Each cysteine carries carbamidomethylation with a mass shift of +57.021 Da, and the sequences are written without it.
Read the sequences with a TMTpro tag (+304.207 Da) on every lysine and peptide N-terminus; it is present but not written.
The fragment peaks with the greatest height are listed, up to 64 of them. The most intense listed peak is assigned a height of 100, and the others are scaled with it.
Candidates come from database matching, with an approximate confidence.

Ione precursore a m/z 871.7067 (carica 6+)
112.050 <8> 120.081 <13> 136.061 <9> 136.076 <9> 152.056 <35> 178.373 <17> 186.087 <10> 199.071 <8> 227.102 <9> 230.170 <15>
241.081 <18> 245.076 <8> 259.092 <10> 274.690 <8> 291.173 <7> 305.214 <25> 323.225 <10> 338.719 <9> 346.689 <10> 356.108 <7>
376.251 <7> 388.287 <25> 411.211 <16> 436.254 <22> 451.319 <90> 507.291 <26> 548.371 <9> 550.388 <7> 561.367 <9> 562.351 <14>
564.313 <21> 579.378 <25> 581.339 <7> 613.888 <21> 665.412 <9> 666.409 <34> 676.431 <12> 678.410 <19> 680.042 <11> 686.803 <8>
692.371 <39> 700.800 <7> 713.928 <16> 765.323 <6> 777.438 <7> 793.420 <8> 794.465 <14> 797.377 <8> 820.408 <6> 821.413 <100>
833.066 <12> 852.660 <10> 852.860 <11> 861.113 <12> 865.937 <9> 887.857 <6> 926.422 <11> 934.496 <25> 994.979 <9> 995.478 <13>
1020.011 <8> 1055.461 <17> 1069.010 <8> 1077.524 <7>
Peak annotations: 451.319 is y1 +K, 579.378 is y2 +Q, 666.409 is y3 +S, 794.465 is y4 +Q, 613.888 is y5++ +K, 678.410 is y6++ +E, 713.928 is y7++ +A, 436.254 is b1 +M, 507.291 is b2 +A, 564.313 is b3 +G, 692.371 is b4 +Q, 821.413 is b5 +E, 934.496 is b6 +I, 865.937 is b13++, 994.979 is b15++ +EE, 561.367 is y2-H2O, 562.351 is y2-NH3, 777.438 is y4-NH3, 793.420 is a5, 186.087 is internal-GQ, 227.102 is internal-PE, 241.081 is internal-EE-H2O, 245.076 is internal-ED, 259.092 is internal-EE, 120.081 is imm F, 305.214 is cleaved tag, 995.478 is b15++ iso1
Rank 1: MAGQEIPEEGREVEEFS[+79.9663]EEEDADDS[+79.9663]DDS[+79.9663]EAEKQSQK [fair, 75%]

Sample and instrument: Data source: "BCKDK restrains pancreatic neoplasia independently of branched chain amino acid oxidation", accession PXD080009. This one is from Mus musculus. Recorded for this sample: material: pancreas tissue; extract: phosphopeptide enrichment (Fe-NTA). The proteins were cleaved with trypsin. Fragmentation by HCD; spectra measured on Orbitrap Fusion Lumos.